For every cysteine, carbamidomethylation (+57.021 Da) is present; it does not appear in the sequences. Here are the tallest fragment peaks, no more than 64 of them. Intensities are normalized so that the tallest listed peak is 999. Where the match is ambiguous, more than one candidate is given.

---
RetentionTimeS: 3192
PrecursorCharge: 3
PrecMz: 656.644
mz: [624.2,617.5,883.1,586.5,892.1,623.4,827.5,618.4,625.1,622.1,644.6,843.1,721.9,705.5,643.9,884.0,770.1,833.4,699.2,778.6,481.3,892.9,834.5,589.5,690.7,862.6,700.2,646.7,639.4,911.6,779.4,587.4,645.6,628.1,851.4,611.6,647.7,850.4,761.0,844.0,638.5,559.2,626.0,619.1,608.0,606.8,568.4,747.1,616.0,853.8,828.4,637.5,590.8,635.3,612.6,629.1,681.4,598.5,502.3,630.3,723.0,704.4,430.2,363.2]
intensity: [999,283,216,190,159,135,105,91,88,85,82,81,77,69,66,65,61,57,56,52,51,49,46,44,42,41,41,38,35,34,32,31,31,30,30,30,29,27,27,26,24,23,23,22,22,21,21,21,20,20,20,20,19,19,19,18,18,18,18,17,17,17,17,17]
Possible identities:
- GKEDEGT[Phospho]PIKEDIITDK [very strong]
PTMs: phosphorylation on T7 | Calculated mass: 1966.9136 Da | Explained intensity: 49% | Bond coverage: 6 of 16 | Residues whose order the peaks leave open: G1-K2, G6-T7, P8-K10, E11-K17
Peak identities: b(5) at 559.2, y(10)++ at 586.5, prec-H3PO4+++ at 624.2, b(7)-H3PO4 at 699.2, y(12)++ at 705.5, y(13)++ at 770.1, y(14)++ at 827.5, y(7) at 833.4, y(15)-H3PO4++ at 843.1, b(16)-H3PO4++ at 862.6, y(15)-H2O++ at 883.1, y(15)++ at 892.1

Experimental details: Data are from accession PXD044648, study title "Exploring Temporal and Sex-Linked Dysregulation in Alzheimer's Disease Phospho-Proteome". organism=Mus musculus. Experimental condition: material: hippocampus; time: 9 months of age; extract: TiO2-enriched phosphopeptides. The digest was prepared with trypsin. Fragmentation: CID; instrument: LTQ Orbitrap Elite. Fragment m/z values are accurate only to about 0.5.